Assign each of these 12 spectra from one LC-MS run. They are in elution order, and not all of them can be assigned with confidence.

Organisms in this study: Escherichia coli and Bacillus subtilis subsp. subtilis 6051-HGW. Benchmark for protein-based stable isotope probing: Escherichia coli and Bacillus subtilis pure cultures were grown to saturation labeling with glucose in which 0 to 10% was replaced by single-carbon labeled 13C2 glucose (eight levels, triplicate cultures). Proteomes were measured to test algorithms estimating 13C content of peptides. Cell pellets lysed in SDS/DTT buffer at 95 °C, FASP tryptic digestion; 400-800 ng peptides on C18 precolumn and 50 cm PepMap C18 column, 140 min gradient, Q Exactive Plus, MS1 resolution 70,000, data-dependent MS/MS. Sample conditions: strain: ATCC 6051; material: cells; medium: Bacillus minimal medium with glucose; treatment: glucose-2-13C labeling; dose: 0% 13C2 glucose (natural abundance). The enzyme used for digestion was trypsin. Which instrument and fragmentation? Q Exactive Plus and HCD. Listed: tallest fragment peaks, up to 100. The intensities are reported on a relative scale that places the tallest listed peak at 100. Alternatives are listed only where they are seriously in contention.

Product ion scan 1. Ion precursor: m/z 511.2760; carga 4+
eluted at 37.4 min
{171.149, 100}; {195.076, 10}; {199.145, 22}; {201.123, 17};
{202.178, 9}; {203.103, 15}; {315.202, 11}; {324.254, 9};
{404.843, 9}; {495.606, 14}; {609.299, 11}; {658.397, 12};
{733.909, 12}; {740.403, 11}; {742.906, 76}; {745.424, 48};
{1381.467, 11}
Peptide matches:
- VVETEPGIKGDTASGGTKPAK [0.90]
Labelled peaks: 315.202 (y3); 201.123 (y6 3+); 658.397 (y7); 745.424 (y8); 742.906 (y16 2+); 495.606 (y16 3+); 199.145 (b2); 733.909 (y16-H2O 2+); 171.149 (a2)

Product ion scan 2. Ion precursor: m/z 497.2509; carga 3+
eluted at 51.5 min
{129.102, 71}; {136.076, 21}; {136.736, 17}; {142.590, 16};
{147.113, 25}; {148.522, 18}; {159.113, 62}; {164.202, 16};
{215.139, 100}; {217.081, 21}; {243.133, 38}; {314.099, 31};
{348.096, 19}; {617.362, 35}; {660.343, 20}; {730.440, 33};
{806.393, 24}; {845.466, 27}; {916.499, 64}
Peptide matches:
- LEDSEADLNDKLK [0.99]
Labelled peaks: 147.113 (y1); 617.362 (y5); 730.440 (y6); 845.466 (y7); 916.499 (y8); 243.133 (b2); 129.102 (y1-H2O); 215.139 (a2); 217.081 (int SE)

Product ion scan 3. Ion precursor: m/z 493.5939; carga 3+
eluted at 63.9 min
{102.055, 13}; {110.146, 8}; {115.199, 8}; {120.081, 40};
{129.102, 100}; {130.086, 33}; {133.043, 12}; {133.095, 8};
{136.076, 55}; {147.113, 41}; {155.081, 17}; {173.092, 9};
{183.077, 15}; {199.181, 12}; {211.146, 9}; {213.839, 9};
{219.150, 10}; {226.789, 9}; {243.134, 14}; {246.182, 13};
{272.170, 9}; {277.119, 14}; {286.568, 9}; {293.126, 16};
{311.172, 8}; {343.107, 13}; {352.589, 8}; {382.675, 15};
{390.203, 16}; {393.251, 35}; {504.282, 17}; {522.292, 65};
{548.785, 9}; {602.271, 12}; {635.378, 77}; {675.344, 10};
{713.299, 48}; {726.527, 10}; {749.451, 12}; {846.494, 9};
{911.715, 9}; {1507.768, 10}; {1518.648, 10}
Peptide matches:
- EAC[Carbamidomethyl]KNQLIEFVK [0.90]
Labelled peaks: 147.113 (y1); 246.182 (y2); 393.251 (y3); 522.292 (y4); 635.378 (y5); 129.102 (y1-H2O); 130.086 (y1-NH3); 504.282 (y4-H2O); 183.077 (b2-H2O); 343.107 (b3-H2O); 293.126 (b5-H2O 2+); 713.299 (b6-H2O); 102.055 (a1); 173.092 (a2); 243.134 (int IE); 277.119 (int EF); 390.203 (int IEF); 120.081 (F immonium); 133.043 (C(cam) immonium)

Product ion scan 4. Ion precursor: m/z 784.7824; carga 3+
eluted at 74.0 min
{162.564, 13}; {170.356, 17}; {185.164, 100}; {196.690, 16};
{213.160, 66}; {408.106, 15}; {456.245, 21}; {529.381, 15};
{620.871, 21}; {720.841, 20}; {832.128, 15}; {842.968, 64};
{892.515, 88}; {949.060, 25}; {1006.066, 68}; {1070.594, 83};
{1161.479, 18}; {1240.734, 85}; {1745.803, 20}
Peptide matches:
- LVENIVNAMKPVEKEEIKLR [0.90]
Labelled peaks: 529.381 (y4); 1240.734 (y10); 620.871 (y10 2+); 842.968 (y14 2+); 892.515 (y15 2+); 949.060 (y16 2+); 1006.066 (y17 2+); 1070.594 (y18 2+); 213.160 (b2); 456.245 (b4); 185.164 (a2)

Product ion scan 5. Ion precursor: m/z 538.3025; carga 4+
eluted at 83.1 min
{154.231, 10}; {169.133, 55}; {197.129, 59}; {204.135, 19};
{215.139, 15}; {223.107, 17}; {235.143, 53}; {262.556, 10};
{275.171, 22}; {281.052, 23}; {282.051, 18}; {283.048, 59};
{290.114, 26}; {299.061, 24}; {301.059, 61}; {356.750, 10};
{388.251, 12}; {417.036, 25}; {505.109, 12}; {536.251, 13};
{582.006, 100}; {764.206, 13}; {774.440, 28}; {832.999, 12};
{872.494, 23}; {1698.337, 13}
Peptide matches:
- GSYVPVKETVQGFKEILAGK [0.90]
Labelled peaks: 204.135 (y2); 275.171 (y3); 388.251 (y4); 774.440 (y14 2+); 872.494 (y16 2+); 582.006 (y16 3+); 290.114 (b3-H2O)

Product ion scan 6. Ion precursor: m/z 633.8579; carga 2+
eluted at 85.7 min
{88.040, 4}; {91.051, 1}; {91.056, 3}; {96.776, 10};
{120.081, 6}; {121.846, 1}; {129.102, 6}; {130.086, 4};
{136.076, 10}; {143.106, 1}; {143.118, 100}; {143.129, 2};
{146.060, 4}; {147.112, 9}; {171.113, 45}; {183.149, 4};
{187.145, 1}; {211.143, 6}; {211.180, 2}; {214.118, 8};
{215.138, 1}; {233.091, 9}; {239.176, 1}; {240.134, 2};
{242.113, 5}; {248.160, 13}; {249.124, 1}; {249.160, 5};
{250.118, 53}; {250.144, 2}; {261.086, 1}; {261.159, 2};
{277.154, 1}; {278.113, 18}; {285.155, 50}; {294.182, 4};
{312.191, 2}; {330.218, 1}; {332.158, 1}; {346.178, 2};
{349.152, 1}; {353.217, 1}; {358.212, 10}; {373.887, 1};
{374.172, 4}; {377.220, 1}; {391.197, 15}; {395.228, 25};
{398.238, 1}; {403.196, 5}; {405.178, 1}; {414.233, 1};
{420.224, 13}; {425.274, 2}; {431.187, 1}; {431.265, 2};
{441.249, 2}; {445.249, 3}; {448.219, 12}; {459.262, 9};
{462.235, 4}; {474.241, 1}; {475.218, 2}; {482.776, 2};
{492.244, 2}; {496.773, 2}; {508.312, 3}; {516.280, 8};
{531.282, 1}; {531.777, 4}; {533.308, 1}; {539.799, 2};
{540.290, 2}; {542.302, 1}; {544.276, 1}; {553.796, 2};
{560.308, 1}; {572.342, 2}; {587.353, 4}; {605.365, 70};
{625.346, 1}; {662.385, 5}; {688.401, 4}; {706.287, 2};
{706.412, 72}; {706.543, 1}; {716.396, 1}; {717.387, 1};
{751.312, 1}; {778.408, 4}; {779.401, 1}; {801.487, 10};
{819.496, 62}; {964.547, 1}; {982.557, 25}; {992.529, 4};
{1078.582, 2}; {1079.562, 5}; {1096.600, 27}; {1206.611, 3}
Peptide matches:
- AVNYLTPIFTK [0.99]
Labelled peaks: 147.112 (y1); 248.160 (y2); 395.228 (y3); 508.312 (y4); 605.365 (y5); 706.412 (y6); 819.496 (y7); 982.557 (y8); 1096.600 (y9); 171.113 (b2); 285.155 (b3); 448.219 (b4); 129.102 (y1-H2O); 130.086 (y1-NH3); 377.220 (y3-H2O); 587.353 (y5-H2O); 294.182 (y5-H2O 2+); 688.401 (y6-H2O); 801.487 (y7-H2O); 964.547 (y8-H2O); 482.776 (y8-H2O 2+); 1078.582 (y9-H2O); 539.799 (y9-H2O 2+); 540.290 (y9-NH3 2+); 431.187 (b4-NH3); 544.276 (b5-NH3); 143.118 (a2); 420.224 (a4); 625.346 (p-NH3 2+); 183.149 (int PI-CO); 187.145 (int LT-CO); 211.143 (int PI); 214.118 (int VN); 215.138 (int LT); 249.124 (int FT); 249.160 (int YL-CO); 250.118 (int NY-CO); 261.159 (int IF); 277.154 (int YL); 278.113 (int NY); 312.191 (int LTP); 358.212 (int PIF); 391.197 (int NYL); 425.274 (int LTPI); 459.262 (int TPIF); 492.244 (int NYLT); 120.081 (F immonium); 136.076 (Y immonium)

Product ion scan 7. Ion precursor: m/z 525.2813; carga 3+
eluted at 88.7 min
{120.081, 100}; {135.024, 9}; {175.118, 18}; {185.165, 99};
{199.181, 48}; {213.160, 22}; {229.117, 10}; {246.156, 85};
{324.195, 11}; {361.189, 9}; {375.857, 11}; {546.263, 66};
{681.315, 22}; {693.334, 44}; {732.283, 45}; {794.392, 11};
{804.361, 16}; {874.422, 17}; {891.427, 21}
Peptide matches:
- VLLLDEPTFGQDAR [0.99]
Labelled peaks: 175.118 (y1); 246.156 (y2); 361.189 (y3); 546.263 (y5); 693.334 (y6); 794.392 (y7); 891.427 (y8); 213.160 (b2); 874.422 (y8-NH3); 185.165 (a2); 229.117 (int LD); 120.081 (F immonium)

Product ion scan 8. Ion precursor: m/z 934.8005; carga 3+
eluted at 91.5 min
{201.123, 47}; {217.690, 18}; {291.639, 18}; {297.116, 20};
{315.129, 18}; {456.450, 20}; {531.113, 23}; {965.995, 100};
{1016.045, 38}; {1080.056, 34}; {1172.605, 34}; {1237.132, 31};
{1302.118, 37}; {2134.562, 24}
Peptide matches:
- SLEEGQEVSFEIVEGNRGPQASNVVK [0.60]
Labelled peaks: 965.995 (y18 2+); 1080.056 (y20 2+); 1172.605 (y22 2+); 1237.132 (y23 2+); 201.123 (b2); 315.129 (int EGQ)

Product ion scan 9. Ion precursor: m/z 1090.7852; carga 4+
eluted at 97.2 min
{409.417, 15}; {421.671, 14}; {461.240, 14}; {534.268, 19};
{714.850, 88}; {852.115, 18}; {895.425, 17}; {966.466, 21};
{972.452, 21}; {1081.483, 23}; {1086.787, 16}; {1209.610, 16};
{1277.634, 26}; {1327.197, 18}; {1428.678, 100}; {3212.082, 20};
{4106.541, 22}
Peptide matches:
- AFIESYKEANPNDEVVHIDLYKENIPHIDADVFSGWGK [0.60]
Labelled peaks: 534.268 (y5); 895.425 (y8); 966.466 (y9); 1081.483 (y10); 1428.678 (y13); 714.850 (y13 2+); 1277.634 (y22 2+); 1327.197 (y23 2+); 461.240 (b4); 972.452 (b17 2+)

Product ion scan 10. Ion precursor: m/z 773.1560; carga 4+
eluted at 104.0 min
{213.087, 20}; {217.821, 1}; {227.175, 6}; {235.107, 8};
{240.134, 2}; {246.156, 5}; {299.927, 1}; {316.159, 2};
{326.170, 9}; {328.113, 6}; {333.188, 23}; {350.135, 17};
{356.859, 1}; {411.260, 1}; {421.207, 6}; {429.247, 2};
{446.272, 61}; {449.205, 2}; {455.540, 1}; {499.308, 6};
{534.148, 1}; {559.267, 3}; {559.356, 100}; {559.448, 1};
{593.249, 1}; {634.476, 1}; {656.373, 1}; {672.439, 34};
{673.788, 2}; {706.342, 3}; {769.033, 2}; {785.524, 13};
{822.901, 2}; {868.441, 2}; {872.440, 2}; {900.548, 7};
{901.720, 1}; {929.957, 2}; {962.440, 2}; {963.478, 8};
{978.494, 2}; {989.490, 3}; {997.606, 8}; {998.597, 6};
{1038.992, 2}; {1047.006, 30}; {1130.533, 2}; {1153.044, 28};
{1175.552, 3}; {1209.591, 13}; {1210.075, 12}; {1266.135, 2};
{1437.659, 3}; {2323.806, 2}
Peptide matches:
- YADVGSLKEPDFDKVAELDPDLIIISAR [0.99]
Labelled peaks: 246.156 (y2); 333.188 (y3); 446.272 (y4); 559.356 (y5); 672.439 (y6); 785.524 (y7); 900.548 (y8); 997.606 (y9); 499.308 (y9 2+); 235.107 (b2); 350.135 (b3); 449.205 (b4); 593.249 (b6); 706.342 (b7); 963.478 (b9); 1175.552 (b11); 1437.659 (b13); 868.441 (b16 2+); 989.490 (b18 2+); 1047.006 (b19 2+); 1153.044 (b21 2+); 769.033 (b21 3+); 1209.591 (b22 2+); 1266.135 (b23 2+); 316.159 (y3-NH3); 429.247 (y4-NH3); 421.207 (a4); 213.087 (int PD); 227.175 (int LI); 326.170 (int LDP); 328.113 (int DPD)

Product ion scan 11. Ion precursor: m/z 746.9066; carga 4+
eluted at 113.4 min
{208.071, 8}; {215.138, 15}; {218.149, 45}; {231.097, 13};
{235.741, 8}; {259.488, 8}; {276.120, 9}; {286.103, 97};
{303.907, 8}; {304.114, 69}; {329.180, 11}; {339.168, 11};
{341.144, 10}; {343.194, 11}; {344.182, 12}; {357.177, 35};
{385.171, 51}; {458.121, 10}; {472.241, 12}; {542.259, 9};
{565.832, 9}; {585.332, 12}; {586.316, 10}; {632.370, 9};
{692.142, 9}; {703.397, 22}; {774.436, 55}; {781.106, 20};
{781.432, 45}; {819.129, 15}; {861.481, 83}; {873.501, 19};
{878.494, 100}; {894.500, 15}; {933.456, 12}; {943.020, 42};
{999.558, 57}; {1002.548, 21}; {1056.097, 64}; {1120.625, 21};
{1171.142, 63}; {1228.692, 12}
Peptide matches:
- SDTVGAITEILEPVKETAKEVAATAIEAK [0.99]
Labelled peaks: 218.149 (y2); 632.370 (y6); 703.397 (y7); 774.436 (y8); 873.501 (y9); 1002.548 (y10); 565.832 (y11 2+); 878.494 (y17 2+); 943.020 (y18 2+); 999.558 (y19 2+); 1056.097 (y20 2+); 1120.625 (y21 2+); 1171.142 (y22 2+); 781.106 (y22 3+); 861.481 (y25 3+); 894.500 (y26 3+); 304.114 (b3); 329.180 (y3-H2O); 343.194 (y7-H2O 2+); 286.103 (b3-H2O); 385.171 (b4-H2O); 276.120 (a3); 215.138 (int IT); 231.097 (int TE); 344.182 (int ITE)

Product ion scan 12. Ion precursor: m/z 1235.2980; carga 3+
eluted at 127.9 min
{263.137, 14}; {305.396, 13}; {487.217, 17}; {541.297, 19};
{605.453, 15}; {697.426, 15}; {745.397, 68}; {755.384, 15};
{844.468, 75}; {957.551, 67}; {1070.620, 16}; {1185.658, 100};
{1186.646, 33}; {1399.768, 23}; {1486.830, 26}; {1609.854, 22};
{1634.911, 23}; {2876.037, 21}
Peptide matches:
- ADVSNPEDVQNMIKETLSVFSTIDILVNNAGITR [0.60]
Labelled peaks: 745.397 (y7); 844.468 (y8); 957.551 (y9); 1070.620 (y10); 1185.658 (y11); 1486.830 (y14); 487.217 (b5)